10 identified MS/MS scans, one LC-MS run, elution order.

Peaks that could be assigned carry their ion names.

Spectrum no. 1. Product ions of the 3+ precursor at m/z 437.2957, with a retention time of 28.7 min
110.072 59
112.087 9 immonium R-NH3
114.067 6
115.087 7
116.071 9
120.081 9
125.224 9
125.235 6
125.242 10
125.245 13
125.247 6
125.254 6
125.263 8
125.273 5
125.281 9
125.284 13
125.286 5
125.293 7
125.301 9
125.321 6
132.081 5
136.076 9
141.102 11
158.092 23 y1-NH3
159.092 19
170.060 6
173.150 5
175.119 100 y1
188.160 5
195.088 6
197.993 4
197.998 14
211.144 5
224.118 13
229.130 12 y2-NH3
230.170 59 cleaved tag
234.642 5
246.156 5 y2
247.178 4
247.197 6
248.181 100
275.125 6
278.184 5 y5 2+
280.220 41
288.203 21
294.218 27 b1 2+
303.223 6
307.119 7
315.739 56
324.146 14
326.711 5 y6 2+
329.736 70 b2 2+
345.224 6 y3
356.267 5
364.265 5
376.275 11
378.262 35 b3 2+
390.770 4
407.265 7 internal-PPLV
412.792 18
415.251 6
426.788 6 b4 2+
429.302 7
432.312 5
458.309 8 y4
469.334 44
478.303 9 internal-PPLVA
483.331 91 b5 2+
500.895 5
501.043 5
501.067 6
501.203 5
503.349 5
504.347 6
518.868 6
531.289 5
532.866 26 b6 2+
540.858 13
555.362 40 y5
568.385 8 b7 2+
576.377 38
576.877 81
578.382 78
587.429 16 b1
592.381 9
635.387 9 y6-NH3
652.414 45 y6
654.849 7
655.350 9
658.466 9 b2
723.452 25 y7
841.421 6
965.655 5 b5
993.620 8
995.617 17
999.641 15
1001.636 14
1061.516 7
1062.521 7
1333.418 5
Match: [+229.1629]-K[+229.1629]APPLVAR [secure]
Chemical formula: C55[13C]8H110N14[15N]2O13
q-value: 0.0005
From protein: Sidoreflexin (SFXN2, A0A8C5BIT6)
Organism: Gadus morhua
Order not fixed by the main ion series: none

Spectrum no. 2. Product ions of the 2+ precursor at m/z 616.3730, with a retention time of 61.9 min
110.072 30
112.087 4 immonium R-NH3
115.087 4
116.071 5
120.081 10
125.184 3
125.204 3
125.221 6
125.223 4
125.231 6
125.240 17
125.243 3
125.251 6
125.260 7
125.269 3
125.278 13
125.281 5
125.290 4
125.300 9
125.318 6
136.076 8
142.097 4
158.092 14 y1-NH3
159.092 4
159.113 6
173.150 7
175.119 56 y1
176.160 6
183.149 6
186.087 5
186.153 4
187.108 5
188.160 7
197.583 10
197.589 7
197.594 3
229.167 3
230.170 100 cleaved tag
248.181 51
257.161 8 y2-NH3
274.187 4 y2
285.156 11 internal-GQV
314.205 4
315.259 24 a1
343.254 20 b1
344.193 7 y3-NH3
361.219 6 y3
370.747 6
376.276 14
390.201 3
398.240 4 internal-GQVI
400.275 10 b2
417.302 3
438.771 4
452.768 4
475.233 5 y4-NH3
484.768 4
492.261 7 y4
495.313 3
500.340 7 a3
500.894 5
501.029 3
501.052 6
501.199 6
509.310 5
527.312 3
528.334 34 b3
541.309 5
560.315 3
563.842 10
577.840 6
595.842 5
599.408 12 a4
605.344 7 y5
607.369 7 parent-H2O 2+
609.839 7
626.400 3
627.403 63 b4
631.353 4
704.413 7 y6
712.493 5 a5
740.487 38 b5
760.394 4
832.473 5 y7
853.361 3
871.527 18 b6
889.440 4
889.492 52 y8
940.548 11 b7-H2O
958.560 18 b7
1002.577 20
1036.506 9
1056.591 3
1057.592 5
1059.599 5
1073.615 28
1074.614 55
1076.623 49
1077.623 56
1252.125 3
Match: [+229.1629]-IGQVIMSVR [secure]
Chemical formula: C51[13C]4H99N14[15N]O14S
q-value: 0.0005
Order not fixed by the main ion series: none

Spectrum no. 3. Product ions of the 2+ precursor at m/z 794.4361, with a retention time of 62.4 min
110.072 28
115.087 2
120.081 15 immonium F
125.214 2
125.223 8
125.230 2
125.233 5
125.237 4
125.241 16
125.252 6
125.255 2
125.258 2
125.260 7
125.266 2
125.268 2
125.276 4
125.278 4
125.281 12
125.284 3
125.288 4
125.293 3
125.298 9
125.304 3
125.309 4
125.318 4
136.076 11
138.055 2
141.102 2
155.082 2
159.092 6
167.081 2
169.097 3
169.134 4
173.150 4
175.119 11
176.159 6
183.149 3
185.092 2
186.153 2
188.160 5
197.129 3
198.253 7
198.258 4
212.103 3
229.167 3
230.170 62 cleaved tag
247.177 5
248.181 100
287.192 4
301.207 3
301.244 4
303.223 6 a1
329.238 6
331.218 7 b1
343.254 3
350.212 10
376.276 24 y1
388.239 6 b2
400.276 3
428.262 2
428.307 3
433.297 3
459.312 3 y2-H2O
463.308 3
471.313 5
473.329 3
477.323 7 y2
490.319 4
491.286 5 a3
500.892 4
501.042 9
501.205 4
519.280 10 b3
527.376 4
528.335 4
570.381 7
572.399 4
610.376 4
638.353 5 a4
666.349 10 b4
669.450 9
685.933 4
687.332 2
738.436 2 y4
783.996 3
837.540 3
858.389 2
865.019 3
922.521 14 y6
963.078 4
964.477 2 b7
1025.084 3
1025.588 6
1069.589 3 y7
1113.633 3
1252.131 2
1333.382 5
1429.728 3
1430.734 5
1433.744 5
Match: [+229.1629]-TGMFPSNFTK[+229.1629] [secure]
Chemical formula: C67[13C]8H116N14[15N]2O19S
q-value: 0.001
From protein: SH3 domain-containing protein (sh3kbp1, A0A8C4ZXG0)
Organism: Gadus morhua
Order not fixed by the main ion series: P5-S6

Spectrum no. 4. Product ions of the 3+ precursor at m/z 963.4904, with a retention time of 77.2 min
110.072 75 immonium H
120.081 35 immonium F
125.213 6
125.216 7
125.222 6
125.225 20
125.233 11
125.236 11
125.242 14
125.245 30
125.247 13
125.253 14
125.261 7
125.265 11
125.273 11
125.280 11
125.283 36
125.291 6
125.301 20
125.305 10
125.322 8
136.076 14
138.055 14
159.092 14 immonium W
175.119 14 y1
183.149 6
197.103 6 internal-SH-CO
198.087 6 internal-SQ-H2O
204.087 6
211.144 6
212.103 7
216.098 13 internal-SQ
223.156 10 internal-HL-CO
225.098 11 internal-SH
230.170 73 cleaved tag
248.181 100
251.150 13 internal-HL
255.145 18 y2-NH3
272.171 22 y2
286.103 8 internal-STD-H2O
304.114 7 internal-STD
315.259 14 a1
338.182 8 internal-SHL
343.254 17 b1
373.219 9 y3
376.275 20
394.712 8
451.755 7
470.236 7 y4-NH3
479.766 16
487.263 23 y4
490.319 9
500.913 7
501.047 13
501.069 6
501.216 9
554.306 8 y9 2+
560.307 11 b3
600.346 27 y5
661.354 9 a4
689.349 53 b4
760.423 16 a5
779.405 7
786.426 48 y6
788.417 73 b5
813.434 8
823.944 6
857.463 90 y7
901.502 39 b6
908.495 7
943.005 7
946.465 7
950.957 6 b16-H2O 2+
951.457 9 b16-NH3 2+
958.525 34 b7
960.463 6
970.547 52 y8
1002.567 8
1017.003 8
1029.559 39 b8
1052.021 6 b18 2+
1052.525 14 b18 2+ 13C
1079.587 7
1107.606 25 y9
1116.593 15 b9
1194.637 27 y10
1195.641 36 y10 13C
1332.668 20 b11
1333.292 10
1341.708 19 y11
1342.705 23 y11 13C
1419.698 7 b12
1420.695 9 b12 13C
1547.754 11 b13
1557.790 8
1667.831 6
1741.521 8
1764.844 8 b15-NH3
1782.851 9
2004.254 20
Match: [+229.1629]-IGC[+57.0215]EVLGASTDSQFSHLAWINTPR [secure]
Chemical formula: C124[13C]4H199N34[15N]O39S
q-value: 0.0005
From protein: Peroxiredoxin-1 (prdx2, A0A8C4Z702)
Organism: Gadus morhua
Order not fixed by the main ion series: G2-C3, T10-D11

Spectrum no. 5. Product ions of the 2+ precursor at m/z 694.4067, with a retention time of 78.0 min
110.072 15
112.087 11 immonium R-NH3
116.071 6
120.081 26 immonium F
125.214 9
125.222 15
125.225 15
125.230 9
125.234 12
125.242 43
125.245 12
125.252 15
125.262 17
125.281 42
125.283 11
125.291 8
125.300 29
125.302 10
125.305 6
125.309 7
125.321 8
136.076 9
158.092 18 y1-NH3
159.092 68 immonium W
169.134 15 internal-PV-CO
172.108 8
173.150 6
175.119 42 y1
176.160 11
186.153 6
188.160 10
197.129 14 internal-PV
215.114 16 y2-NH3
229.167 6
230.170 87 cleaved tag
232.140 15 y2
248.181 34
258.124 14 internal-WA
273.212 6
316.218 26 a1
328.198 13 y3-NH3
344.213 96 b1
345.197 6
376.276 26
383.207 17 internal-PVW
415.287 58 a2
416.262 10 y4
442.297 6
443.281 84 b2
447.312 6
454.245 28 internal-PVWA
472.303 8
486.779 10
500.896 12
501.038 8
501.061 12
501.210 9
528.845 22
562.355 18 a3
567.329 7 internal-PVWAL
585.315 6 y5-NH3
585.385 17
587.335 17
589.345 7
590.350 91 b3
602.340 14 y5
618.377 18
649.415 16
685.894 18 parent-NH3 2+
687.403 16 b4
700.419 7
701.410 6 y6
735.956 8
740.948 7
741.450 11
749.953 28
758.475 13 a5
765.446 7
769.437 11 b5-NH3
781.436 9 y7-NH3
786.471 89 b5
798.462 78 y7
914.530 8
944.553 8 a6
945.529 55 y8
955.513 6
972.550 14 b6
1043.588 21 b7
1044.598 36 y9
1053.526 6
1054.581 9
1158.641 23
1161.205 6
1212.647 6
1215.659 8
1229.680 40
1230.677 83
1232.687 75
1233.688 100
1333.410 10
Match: [+229.1629]-NVFPVWALGR [secure]
Chemical formula: C64[13C]4H103N16[15N]O14
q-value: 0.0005
From protein: Terpene cyclase/mutase family member (LSS, A0A8C5A2I6)
Organism: Gadus morhua
Order not fixed by the main ion series: none

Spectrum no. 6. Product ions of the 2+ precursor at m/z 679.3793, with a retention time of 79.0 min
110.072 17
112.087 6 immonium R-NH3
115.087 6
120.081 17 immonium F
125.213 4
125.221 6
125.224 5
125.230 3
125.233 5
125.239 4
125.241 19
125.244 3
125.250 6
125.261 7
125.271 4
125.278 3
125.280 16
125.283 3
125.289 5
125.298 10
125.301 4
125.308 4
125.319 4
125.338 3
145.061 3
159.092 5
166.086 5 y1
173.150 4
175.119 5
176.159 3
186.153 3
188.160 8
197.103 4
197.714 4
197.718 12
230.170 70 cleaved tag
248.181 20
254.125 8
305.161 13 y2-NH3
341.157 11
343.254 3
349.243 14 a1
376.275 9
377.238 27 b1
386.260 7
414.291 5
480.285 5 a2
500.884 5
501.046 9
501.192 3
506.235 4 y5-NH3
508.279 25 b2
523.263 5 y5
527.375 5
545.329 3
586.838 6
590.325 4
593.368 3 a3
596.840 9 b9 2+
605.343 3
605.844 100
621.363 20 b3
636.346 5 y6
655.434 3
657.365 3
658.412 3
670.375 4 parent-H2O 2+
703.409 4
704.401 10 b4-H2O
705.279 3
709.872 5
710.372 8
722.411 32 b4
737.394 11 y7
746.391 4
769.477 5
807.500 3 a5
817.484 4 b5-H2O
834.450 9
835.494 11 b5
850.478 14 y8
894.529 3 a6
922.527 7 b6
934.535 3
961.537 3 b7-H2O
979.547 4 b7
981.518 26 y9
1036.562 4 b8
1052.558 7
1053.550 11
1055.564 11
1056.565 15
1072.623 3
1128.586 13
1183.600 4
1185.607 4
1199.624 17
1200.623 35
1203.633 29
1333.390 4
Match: [+229.1629]-FMLTLSGGRF [secure]
Chemical formula: C60[13C]4H101N14[15N]O15S
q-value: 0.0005
From protein: Dehydrogenase/reductase (SDR family) member 1 (A0A8C5F8E7)
Organism: Gadus morhua
Order not fixed by the main ion series: none

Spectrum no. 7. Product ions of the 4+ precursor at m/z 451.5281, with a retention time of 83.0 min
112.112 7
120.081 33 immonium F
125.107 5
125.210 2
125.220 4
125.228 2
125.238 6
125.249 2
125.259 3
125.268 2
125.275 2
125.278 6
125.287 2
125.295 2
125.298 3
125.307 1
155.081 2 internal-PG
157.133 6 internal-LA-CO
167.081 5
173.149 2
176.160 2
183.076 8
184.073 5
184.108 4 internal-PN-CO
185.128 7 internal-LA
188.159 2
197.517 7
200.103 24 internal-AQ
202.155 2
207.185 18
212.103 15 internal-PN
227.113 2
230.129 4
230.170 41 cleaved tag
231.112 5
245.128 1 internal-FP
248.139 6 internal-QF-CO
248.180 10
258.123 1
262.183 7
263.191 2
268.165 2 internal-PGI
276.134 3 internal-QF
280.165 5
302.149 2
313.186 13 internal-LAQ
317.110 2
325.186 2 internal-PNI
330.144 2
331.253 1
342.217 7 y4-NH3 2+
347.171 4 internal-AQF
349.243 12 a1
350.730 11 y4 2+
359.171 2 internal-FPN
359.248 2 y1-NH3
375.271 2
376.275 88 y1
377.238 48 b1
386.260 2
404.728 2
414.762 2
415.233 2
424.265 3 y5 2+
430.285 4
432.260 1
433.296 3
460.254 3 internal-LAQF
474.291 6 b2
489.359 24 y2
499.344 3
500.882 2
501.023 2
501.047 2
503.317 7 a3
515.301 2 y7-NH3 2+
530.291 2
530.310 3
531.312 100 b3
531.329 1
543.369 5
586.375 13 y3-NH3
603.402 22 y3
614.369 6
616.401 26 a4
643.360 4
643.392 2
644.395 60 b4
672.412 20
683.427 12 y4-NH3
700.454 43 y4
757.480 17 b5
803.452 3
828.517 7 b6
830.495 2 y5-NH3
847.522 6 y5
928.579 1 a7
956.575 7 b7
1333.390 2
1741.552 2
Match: [+229.1629]-FPGILAQFPNIK[+229.1629] [secure]
Chemical formula: C82[13C]8H141N17[15N]2O19
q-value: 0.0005
From protein: glutathione transferase (LOC115559880, A0A8C5F563)
Organism: Gadus morhua
Order not fixed by the main ion series: none

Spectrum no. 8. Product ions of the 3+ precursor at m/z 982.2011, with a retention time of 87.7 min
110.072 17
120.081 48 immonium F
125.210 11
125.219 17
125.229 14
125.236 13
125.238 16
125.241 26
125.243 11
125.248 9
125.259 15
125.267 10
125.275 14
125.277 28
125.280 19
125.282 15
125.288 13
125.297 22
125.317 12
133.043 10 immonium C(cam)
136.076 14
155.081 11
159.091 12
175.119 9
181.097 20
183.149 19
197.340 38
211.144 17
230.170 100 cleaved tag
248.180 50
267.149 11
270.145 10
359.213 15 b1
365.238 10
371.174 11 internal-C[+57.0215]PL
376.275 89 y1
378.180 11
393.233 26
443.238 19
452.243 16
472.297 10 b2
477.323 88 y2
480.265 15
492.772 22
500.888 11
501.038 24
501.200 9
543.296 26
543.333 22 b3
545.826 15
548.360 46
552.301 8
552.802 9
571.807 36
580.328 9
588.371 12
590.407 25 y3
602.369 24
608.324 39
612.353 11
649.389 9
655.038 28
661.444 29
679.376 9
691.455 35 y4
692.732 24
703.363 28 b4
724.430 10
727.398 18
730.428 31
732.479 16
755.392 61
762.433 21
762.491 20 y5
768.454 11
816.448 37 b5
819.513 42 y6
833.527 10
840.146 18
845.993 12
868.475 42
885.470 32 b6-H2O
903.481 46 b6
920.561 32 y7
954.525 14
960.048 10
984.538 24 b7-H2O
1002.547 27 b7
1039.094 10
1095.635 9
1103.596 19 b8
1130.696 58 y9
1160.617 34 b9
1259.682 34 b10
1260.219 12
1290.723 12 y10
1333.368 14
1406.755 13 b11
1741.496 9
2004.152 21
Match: [+229.1629]-ELAC[+57.0215]LSVTGVFFTC[+57.0215]PLTGATLTK[+229.1629] [secure]
Chemical formula: C127[13C]8H220N28[15N]2O38S2
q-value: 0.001
From protein: UBX domain protein 6 (ubxn6, A0A8C4ZJZ9)
Organism: Gadus morhua
Order not fixed by the main ion series: F12-T13, P15-L16

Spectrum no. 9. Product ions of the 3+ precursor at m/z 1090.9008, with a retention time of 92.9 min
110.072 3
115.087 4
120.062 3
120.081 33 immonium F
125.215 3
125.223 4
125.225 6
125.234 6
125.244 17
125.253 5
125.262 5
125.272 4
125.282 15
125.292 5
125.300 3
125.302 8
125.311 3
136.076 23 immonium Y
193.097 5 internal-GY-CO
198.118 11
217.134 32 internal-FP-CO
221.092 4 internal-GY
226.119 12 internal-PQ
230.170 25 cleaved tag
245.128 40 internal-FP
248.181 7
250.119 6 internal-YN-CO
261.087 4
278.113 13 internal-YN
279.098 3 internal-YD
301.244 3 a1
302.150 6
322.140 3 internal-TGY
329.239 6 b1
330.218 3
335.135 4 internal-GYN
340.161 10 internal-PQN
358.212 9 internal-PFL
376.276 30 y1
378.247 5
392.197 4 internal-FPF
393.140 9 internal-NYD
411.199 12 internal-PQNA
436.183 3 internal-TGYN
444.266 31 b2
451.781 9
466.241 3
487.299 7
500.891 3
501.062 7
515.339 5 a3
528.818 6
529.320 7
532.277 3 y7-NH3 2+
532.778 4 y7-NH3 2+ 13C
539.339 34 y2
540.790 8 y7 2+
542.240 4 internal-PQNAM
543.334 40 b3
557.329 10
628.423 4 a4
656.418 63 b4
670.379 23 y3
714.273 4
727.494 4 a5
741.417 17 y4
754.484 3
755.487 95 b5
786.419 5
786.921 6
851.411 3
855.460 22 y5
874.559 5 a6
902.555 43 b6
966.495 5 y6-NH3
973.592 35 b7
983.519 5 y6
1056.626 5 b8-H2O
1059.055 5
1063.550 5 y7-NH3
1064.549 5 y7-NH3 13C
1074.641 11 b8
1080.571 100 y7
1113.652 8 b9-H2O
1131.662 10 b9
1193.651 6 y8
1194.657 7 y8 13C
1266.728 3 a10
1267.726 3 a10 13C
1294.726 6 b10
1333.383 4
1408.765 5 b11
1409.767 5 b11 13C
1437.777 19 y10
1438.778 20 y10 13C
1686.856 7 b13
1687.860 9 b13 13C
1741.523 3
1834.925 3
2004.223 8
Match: [+229.1629]-VDVIVFATGYNYDFPFLPQNAMYK[+229.1629] [secure]
Chemical formula: C151[13C]8H230N30[15N]2O40S
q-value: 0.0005
Order not fixed by the main ion series: Y12-D13, P15-F16

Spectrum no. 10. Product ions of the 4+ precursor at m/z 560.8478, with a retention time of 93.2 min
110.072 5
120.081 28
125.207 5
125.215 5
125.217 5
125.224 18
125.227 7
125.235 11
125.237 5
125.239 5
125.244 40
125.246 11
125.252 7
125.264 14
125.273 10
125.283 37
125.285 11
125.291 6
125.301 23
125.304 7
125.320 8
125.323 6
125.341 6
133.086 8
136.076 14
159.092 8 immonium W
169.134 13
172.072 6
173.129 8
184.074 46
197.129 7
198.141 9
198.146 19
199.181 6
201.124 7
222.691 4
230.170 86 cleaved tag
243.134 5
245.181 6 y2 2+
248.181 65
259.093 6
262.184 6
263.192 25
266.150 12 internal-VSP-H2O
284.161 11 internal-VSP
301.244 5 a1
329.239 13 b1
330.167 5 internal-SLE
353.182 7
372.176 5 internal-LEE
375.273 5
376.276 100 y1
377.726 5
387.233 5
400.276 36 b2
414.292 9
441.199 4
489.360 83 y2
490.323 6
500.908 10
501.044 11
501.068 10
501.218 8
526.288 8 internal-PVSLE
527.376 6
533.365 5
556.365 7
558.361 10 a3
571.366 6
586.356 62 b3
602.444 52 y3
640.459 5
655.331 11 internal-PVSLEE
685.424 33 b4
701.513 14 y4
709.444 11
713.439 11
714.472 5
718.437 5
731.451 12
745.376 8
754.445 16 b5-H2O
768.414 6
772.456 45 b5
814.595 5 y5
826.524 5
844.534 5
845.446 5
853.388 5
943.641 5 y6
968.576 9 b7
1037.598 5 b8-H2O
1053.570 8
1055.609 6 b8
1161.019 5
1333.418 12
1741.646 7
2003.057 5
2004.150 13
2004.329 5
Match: [+229.1629]-VAWVSPVSLEELVLLK[+229.1629] [secure]
Chemical formula: C101[13C]8H180N20[15N]2O27
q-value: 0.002
Order not fixed by the main ion series: P6-V7, L9-E10

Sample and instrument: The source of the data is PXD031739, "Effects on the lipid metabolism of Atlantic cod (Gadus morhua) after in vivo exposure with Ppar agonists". The sample derives from Gadus morhua. Proteolysis: trypsin. The fragmentation method was HCD, and the measurements were made on Q Exactive.